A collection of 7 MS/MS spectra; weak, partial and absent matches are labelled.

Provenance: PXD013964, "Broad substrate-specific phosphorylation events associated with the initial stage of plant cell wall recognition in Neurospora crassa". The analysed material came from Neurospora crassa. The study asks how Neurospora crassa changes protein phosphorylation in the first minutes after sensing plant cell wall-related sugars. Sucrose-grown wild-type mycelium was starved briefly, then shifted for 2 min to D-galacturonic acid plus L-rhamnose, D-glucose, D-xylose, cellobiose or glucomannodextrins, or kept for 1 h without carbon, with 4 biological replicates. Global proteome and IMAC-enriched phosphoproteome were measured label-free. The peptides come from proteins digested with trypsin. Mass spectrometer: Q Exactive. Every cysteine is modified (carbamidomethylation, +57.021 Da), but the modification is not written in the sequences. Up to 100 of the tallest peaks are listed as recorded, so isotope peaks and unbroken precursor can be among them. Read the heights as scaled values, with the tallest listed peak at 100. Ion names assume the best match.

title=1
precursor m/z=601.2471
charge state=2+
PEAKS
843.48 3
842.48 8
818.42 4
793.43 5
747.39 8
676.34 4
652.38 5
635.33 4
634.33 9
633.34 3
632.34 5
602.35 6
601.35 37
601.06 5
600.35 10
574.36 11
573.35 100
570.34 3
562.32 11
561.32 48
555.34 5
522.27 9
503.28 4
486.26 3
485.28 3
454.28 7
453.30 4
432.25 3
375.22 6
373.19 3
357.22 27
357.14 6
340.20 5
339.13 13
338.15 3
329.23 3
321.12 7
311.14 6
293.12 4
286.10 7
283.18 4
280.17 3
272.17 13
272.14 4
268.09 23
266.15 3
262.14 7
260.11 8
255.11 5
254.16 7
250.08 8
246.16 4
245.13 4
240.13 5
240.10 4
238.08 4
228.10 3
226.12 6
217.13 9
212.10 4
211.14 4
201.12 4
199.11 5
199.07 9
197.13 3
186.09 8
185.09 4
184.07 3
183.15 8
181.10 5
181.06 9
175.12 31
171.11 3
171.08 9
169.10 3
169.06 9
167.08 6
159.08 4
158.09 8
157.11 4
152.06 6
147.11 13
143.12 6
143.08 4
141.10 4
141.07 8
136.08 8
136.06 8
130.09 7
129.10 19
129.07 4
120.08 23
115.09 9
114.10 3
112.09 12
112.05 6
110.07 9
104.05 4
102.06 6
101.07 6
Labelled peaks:
* 112.09 = R-NH3 immonium
* 120.08 = F immonium
* 157.11 = y1-H2O
* 158.09 = y1-NH3
* 175.12 = y1
* 199.07 = b2-H3PO4
* 246.16 = y2
* 286.10 = b3-H3PO4
* 357.14 = b4-H3PO4
* 561.32 = y5
* 562.32 = y5 isotope
* 676.34 = y6
* 818.42 = y8
Peptide: [Acetyl]-S[Phospho]SSAADPFAAR
Estimated probability: 60%
Lower-ranked matches: [Acetyl]-SS[Phospho]SAADPFAAR - 30%; [Acetyl]-SSS[Phospho]AADPFAAR - 5%
Taxon: Neurospora crassa | Precursor neutral mass: 1200.480 Da

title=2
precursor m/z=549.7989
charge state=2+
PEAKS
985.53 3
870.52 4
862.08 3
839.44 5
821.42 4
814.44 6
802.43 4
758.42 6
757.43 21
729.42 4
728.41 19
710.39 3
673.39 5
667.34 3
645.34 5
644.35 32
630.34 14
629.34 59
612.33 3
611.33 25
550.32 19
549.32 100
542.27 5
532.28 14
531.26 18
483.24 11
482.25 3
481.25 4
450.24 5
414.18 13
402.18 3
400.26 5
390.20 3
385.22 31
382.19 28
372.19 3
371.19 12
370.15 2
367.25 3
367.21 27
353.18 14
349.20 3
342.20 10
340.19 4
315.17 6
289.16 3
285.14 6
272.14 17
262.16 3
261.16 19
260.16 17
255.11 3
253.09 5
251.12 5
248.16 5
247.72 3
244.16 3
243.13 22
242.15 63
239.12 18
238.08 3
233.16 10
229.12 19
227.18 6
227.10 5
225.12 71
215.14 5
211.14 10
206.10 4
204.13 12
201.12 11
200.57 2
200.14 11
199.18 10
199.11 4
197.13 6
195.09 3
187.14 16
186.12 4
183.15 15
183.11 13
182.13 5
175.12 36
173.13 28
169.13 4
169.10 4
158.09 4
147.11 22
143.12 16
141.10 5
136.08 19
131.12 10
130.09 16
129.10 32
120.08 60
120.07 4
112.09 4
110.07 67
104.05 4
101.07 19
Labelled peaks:
* 101.07 = Q immonium
* 110.07 = H immonium
* 120.08 = F immonium
* 129.10 = y1-H2O
* 130.09 = y1-NH3
* 147.11 = y1
* 215.14 = a2
* 225.12 = b2-H2O
* 243.13 = b2
* 248.16 = y2
* 315.17 = y5++
* 353.18 = b3-H2O
* 367.21 = y3-H2O
* 371.19 = b3
* 382.19 = internal PFH
* 385.22 = y3
* 481.25 = internal VPFH
* 483.24 = internal PFHT
* 532.28 = y4
* 611.33 = y5-H2O
* 612.33 = y5-H2O isotope
* 629.34 = y5
* 710.39 = y6-H2O
* 728.41 = y6
* 839.44 = y7-NH3
Peptide: [Acetyl]-SLQVPFHTK
Estimated probability: 99%
Lower-ranked matches: n/a
Molecular formula: C51H79N13O14 | Matched intensity: 42% | Taxon: Neurospora crassa | Precursor neutral mass: 1097.583 Da

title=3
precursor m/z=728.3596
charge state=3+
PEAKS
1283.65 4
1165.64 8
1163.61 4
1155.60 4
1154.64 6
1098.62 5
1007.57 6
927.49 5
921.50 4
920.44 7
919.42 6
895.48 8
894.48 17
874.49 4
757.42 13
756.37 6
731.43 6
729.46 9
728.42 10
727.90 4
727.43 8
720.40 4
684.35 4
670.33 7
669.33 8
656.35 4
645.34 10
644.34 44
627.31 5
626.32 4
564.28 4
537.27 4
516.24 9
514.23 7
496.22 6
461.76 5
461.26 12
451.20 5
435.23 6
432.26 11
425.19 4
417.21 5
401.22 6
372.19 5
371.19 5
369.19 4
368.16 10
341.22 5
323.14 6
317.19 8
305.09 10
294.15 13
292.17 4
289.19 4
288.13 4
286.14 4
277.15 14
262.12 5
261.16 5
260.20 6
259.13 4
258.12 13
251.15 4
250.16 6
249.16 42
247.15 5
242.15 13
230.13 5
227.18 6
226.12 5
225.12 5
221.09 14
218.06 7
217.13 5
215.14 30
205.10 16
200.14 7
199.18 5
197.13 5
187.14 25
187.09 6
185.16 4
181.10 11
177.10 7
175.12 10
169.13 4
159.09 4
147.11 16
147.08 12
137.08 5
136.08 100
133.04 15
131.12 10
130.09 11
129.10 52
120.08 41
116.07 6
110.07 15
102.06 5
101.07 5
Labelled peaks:
* 102.06 = E immonium
* 110.07 = H immonium
* 120.08 = F immonium
* 129.10 = y1-H2O
* 130.09 = y1-NH3
* 133.04 = C(cam) immonium
* 136.08 = Y immonium
* 137.08 = Y immonium isotope
* 147.11 = y1
* 249.16 = a2
* 250.16 = a2 isotope
* 277.15 = b2
* 286.14 = internal GVE
* 305.09 = internal CGS
* 369.19 = internal PDR
* 432.26 = y3
* 626.32 = y5-H2O
* 627.31 = y5-NH3
* 644.34 = y5
* 645.34 = y5 isotope
* 720.40 = y12++
* 757.42 = y6
* 894.48 = y7
* 895.48 = y7 isotope
* 1007.57 = y8
* 1154.64 = y9
Peptide: IYCGSYGVEFIHIPDREK
Estimated probability: 99%
Lower-ranked matches: n/a
Molecular formula: C99H147N25O29S | Matched intensity: 47% | Taxon: Neurospora crassa | Precursor neutral mass: 2182.057 Da

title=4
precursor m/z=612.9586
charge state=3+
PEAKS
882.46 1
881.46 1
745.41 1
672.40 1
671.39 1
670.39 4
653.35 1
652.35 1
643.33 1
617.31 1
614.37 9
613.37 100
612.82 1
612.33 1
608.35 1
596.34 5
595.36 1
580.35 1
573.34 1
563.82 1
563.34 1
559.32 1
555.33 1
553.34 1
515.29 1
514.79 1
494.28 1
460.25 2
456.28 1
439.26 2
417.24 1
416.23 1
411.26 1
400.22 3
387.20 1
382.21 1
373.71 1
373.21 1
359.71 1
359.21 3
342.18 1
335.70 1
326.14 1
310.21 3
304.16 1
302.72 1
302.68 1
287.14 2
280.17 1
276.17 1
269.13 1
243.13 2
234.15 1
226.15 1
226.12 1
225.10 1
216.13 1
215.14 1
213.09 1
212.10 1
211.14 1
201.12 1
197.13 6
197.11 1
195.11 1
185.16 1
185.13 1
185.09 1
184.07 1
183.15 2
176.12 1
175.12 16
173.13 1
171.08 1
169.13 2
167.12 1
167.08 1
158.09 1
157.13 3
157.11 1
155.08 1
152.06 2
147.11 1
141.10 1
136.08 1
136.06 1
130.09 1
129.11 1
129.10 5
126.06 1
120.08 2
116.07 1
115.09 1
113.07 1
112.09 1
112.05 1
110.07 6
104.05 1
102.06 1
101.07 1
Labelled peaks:
* 110.07 = H immonium
* 112.09 = R-NH3 immonium
* 120.08 = F immonium
* 129.11 = R immonium
* 157.11 = y1-H2O
* 157.13 = a2
* 158.09 = y1-NH3
* 167.12 = b2-H2O
* 175.12 = y1
* 176.12 = y1 isotope
* 185.13 = b2
* 335.70 = y6++
* 342.18 = y3-NH3
* 359.21 = y3
* 460.25 = y4
* 555.33 = y5-H2O
* 573.34 = y5
* 653.35 = y6-NH3
* 670.39 = y6
* 671.39 = y6 isotope
* 881.46 = y8-H2O
* 882.46 = y8-H2O isotope
Peptide: ALSHKS[Phospho]SFNDPLTPSR
Estimated probability: 50%
Lower-ranked matches: ALSHKSS[Phospho]FNDPLTPSR - 45%
Taxon: Neurospora crassa | Precursor neutral mass: 1835.854 Da

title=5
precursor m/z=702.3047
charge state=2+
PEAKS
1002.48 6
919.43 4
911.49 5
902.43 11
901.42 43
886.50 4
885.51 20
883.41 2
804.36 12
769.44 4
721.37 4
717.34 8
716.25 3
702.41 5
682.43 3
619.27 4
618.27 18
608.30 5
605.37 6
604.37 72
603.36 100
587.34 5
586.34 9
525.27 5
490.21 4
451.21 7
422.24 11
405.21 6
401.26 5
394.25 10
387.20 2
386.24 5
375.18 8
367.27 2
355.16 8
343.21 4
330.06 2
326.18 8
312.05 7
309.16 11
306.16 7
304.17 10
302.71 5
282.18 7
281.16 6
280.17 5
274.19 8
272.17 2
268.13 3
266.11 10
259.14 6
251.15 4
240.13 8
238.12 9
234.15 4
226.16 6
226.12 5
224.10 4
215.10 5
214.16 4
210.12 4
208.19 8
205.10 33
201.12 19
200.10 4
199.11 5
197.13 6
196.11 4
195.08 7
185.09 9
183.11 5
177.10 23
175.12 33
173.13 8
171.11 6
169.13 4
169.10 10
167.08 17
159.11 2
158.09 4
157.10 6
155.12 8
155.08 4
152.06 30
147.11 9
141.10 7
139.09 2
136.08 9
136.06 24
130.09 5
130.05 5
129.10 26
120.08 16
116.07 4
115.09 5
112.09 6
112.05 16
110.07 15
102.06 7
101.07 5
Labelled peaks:
* 112.09 = R-NH3 immonium
* 120.08 = F immonium
* 158.09 = y1-NH3
* 175.12 = y1
* 177.10 = a2
* 205.10 = b2
* 304.17 = b3
* 306.16 = y2
* 375.18 = y3-H3PO4
* 387.20 = b4-H2O
* 405.21 = b4
* 451.21 = y9-H3PO4++
* 490.21 = y4-H3PO4
* 618.27 = y6-H3PO4
* 619.27 = y6-H3PO4 isotope
* 716.25 = y6
* 717.34 = y7-H3PO4
* 804.36 = y8-H3PO4
* 901.42 = y9-H3PO4
* 902.43 = y9-H3PO4 isotope
* 1002.48 = y10-H3PO4
Peptide: GFVTPSVGADS[Phospho]MR
Estimated probability: 99%
Lower-ranked matches: n/a
Molecular formula: C56H91N16O22PS | Matched intensity: 26% | Taxon: Neurospora crassa | Precursor neutral mass: 1402.595 Da

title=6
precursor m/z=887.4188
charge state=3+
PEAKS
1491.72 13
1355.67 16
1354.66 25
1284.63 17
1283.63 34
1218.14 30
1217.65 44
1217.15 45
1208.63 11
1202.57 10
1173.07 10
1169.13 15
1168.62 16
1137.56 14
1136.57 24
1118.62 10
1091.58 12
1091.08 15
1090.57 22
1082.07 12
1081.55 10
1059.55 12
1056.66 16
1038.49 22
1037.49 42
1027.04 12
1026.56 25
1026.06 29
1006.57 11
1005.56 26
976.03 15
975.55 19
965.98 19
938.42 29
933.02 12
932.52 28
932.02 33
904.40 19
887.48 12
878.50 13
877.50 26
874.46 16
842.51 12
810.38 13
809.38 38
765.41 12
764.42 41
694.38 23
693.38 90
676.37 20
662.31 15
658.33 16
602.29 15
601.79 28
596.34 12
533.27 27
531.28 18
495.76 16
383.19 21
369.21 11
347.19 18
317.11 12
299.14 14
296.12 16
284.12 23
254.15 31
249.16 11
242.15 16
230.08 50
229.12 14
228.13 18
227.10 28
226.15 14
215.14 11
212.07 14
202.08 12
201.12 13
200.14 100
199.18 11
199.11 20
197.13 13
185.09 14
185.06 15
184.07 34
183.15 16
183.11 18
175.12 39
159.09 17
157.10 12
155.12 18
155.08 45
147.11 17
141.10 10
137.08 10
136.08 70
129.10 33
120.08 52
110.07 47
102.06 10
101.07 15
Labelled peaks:
* 101.07 = Q immonium
* 102.06 = E immonium
* 110.07 = H immonium
* 120.08 = F immonium
* 175.12 = y1
* 202.08 = a2
* 212.07 = b2-H2O
* 228.13 = internal GGL
* 230.08 = b2
* 284.12 = internal PEG
* 317.11 = b3
* 533.27 = y5
* 662.31 = y6
* 809.38 = y7
* 810.38 = y7 isotope
* 938.42 = y8
* 965.98 = y18-NH3++
* 1037.49 = y9
* 1038.49 = y9 isotope
* 1059.55 = y20++
* 1136.57 = y10
* 1283.63 = y11
* 1284.63 = y11 isotope
* 1354.66 = y12
* 1355.67 = y12 isotope
* 1491.72 = y13
Peptide: DNSPEGLQGGLTHAFVVEFESAAER
Estimated probability: 90%
Lower-ranked matches: n/a
Molecular formula: C115H174N32O41 | Matched intensity: 29% | Taxon: Neurospora crassa | Precursor neutral mass: 2659.235 Da

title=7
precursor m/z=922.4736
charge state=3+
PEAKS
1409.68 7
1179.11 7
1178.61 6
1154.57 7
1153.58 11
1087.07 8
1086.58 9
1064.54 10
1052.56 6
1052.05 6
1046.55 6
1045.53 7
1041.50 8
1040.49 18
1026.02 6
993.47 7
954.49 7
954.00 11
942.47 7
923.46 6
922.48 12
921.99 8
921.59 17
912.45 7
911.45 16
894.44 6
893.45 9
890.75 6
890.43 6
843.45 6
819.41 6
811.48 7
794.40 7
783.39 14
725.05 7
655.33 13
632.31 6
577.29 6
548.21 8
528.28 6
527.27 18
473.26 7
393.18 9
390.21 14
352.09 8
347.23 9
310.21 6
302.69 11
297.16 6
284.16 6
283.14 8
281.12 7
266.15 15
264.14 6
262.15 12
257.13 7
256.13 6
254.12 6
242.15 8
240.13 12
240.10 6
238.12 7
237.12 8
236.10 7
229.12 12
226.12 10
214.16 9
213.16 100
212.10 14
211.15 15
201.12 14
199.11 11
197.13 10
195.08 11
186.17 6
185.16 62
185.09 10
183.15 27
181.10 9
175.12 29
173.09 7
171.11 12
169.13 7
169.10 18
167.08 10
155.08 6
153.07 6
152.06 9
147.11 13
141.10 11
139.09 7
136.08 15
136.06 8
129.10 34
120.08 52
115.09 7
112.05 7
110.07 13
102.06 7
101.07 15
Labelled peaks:
* 101.07 = Q immonium
* 102.06 = E immonium
* 110.07 = H immonium
* 175.12 = y1
* 185.16 = a2
* 186.17 = a2 isotope
* 213.16 = b2
* 214.16 = b2 isotope
* 262.15 = y2
* 264.14 = y4++
* 266.15 = internal VPS-H2O
* 284.16 = internal VPS
* 310.21 = internal LVP
* 352.09 = internal PSS[Phospho]
* 390.21 = y3
* 527.27 = y4
* 528.28 = y4 isotope
* 548.21 = internal PSS[Phospho]PV
* 577.29 = y9++
* 632.31 = y10-H2O++
* 655.33 = y5
* 783.39 = y6
* 911.45 = y7
* 912.45 = y7 isotope
* 922.48 = p+++
* 954.00 = y15++
* 954.49 = y15++ isotope
* 1040.49 = y8
* 1041.50 = y8 isotope
* 1052.05 = y17++
* 1052.56 = y17++ isotope
* 1086.58 = y18-H3PO4++
* 1087.07 = y18-H3PO4++ isotope
* 1153.58 = y9
* 1178.61 = y20-H3PO4++
* 1179.11 = y20-H3PO4++ isotope
* 1409.68 = y11
Peptide: VLVPSS[Phospho]PVKQQIQQLEQQQHQSR
Estimated probability: 90%
Lower-ranked matches: VLVPS[Phospho]SPVKQQIQQLEQQQHQSR - 10%
Molecular formula: C115H194N37O40P | Matched intensity: 45% | Taxon: Neurospora crassa | Precursor neutral mass: 2764.399 Da